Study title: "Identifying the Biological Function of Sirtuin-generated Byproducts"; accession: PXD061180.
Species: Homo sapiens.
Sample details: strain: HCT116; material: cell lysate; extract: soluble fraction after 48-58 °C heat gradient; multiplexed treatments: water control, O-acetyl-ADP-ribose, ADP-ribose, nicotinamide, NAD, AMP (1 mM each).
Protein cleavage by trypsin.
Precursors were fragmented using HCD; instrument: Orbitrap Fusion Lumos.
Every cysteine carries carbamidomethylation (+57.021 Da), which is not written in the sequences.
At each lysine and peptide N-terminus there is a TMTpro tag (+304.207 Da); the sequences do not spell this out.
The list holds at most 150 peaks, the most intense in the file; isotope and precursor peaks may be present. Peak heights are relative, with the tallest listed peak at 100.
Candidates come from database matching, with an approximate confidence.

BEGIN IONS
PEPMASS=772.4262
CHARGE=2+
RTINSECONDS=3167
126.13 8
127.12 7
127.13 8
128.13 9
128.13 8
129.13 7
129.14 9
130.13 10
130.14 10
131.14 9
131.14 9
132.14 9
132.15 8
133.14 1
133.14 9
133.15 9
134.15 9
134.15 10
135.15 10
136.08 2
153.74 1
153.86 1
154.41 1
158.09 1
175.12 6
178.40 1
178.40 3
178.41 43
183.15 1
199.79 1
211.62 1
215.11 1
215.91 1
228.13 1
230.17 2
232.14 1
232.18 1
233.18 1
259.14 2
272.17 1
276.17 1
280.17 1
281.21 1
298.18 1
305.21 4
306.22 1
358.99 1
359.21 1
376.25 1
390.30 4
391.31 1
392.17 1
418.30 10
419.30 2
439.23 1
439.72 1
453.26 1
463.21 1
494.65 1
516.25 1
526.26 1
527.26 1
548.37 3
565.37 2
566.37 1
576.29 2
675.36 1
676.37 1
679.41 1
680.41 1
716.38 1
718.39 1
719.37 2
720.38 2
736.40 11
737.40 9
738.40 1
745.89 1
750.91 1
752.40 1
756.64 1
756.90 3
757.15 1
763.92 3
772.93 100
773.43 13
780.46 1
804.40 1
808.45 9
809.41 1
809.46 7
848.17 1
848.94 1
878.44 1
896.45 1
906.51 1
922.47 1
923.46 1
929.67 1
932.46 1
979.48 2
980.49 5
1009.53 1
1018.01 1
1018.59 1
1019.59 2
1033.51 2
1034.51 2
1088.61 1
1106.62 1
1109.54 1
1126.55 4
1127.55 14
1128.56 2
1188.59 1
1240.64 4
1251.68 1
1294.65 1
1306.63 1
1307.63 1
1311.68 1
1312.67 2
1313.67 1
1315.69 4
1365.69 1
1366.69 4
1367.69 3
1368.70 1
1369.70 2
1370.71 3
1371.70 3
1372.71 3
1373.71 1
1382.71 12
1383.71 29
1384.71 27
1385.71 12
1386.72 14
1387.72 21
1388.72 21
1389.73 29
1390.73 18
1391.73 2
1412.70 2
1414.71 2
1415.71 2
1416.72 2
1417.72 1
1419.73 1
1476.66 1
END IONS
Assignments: 175.12 -> y1, 276.17 -> y2, 439.23 -> y3, 526.26 -> y4, 736.40 -> y6, 922.47 -> y8, 979.48 -> y9, 1126.55 -> y10, 418.30 -> b1, 565.37 -> b2, 679.41 -> b4, 808.45 -> b5, 1018.59 -> b7, 158.09 -> y1-NH3, 259.14 -> y2-NH3, 718.39 -> y6-H2O, 719.37 -> y6-NH3, 390.30 -> a1, 780.46 -> a5, 136.08 -> imm(Y), 305.21 -> whole tag, 126.13 -> reporter, 127.12 -> reporter, 127.13 -> reporter, 128.13 -> reporter, 128.13 -> reporter, 129.13 -> reporter, 129.14 -> reporter, 130.13 -> reporter, 130.14 -> reporter, 131.14 -> reporter, 131.14 -> reporter, 132.14 -> reporter, 132.15 -> reporter, 133.14 -> reporter, 133.14 -> reporter, 133.15 -> reporter, 134.15 -> reporter, 134.15 -> reporter, 135.15 -> reporter, 306.22 -> whole tag 13C, 391.31 -> a1 13C, 419.30 -> b1 13C, 566.37 -> b2 13C, 680.41 -> b4 13C, 737.40 -> y6 13C, 738.40 -> y6 13C2, 809.46 -> b5 13C, 923.46 -> y8 13C
Candidates: {"LFGGEPLSYTR": 0.99}
Modifications: only the fixed ones
Mass error: +0.8 ppm
Explained intensity: 34%
Bonds covered: 9 of 10
Protein: Transferrin receptor protein 1 (TFRC, P02786)
Residues: 12-22
Taxon: Homo sapiens
Measured neutral mass: 1542.838 Da
Peptide ends: one end was not made by the enzyme